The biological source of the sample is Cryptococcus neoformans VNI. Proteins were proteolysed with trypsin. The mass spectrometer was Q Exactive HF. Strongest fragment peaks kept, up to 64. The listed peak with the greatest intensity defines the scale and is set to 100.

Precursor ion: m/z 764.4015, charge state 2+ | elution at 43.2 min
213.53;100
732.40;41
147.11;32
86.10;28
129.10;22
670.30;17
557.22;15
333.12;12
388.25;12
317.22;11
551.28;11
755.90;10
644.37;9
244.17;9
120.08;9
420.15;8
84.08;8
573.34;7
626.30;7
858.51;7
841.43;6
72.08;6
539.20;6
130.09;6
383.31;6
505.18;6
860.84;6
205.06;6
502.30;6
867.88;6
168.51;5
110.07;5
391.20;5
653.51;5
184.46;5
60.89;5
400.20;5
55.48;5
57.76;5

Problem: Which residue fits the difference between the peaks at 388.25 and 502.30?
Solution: For a gap of 114.05, the match is asparagine (N), with residue mass 114.04.

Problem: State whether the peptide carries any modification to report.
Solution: Yes, this peptide carries oxidation on M1.

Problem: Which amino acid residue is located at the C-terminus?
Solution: Lysine, written K.

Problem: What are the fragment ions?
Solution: y1 +K (147.11); y3 +GI (317.22); y4 +A (388.25); y5 +N (502.30); y6 +A (573.34); y7 +A (644.37); y9 +TI (858.51); b2 +M[Oxidation]G (205.06); b4 +GA (333.12); b5 +S (420.15); b6 +H (557.22); b7 +I (670.30); y1-H2O (129.10); y1-NH3 (130.09); b6-H2O (539.20); parent-CH4SO^2 (732.40); immonium K-NH3 (84.08); immonium L/I (86.10); immonium H (110.07)

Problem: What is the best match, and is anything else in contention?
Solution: M[Oxidation]GGASHITIAANAGIK (near certain, 99%)

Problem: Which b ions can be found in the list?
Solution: b2, b4, b5, b6 and b7.

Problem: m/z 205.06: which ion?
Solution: At m/z 205.06 the ion is b2, which denotes the first 2 residues (MG), charge 1+.

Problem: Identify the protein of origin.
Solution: Chlorophyll synthesis pathway protein BchC (CNAG_01558, J9VU15), residues 185 to 200.